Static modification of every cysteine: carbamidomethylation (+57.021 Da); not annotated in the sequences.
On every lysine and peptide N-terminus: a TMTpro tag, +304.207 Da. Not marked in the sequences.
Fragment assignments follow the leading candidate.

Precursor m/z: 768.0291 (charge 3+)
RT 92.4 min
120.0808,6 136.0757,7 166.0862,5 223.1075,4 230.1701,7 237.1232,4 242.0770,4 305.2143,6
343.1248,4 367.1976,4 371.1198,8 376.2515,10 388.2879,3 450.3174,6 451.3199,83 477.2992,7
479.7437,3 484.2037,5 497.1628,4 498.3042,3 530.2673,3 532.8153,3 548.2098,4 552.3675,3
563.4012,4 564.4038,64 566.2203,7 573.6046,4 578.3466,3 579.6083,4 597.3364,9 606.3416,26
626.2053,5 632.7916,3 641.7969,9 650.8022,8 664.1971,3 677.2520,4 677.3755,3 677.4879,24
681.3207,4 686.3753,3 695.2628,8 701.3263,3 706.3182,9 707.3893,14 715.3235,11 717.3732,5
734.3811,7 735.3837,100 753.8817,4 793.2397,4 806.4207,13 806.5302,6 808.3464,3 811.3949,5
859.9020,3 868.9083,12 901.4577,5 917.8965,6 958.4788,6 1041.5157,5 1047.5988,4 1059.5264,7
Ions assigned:
305.21	cleaved tag
376.25	b(1)
451.32	y(1)
477.30	b(2)
564.40	y(2)
578.35	a(3)
606.34	b(3)
677.49	y(3)
707.39	a(4)
717.37	b(4)-H2O
735.38	b(4)
806.53	y(4)
901.46	b(6)-H3PO4
958.48	b(7)-H3PO4
1047.60	y(7)-H3PO4
1059.53	b(8)-H3PO4
Possible sequences:
- ATEEPS(ph)GTGS(ph)DELIK: 0.95
Matched intensity: 59%
Cleavages seen: 8 of 14
Source protein: Caveolae-associated protein 1 (Cavin1, O54724)
Residues: 33-47
Species: Mus musculus
Stretches of unproven order: P5-D11

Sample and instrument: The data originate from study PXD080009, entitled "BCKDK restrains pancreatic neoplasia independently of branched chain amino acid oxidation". Source species: Mus musculus. The sample: material: pancreas tissue; extract: phosphopeptide enrichment (Fe-NTA). Proteins were subjected to digestion with trypsin. The spectra come from Orbitrap Fusion Lumos, and fragmentation was by HCD.